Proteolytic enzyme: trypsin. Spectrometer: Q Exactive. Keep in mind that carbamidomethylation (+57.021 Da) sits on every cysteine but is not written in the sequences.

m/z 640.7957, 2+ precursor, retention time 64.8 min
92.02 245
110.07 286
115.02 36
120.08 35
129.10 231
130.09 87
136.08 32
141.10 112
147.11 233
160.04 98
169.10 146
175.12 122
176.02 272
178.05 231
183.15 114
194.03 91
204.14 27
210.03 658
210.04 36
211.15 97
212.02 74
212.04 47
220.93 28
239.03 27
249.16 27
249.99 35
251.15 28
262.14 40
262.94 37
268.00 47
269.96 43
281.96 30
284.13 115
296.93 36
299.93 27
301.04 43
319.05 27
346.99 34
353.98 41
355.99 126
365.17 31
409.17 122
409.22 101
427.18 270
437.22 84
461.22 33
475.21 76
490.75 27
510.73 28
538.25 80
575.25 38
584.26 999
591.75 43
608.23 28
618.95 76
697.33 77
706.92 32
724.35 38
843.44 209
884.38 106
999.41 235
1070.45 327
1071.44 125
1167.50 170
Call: IPADCSVEFDK [near certain, 99%]
Modified residues: only the fixed ones
Calculated monoisotopic mass: 1279.5755 Da
Precursor mass error: +1.1 ppm
Share of listed intensity explained: 41%
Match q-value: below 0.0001
Order not shown by the fragments: S6-V7
Labelled peaks: 120.08 is F immonium | 129.10 is y1-H2O | 130.09 is y1-NH3 | 147.11 is y1 | 183.15 is a2 | 211.15 is b2 | 262.14 is y2 | 284.13 is int PAD | 409.22 is y3 | 538.25 is y4 | 575.25 is y10-H2O^2+ | 584.26 is y10^2+ | 724.35 is y6 | 884.38 is y7 | 999.41 is y8 | 1070.45 is y9 | 1167.50 is y10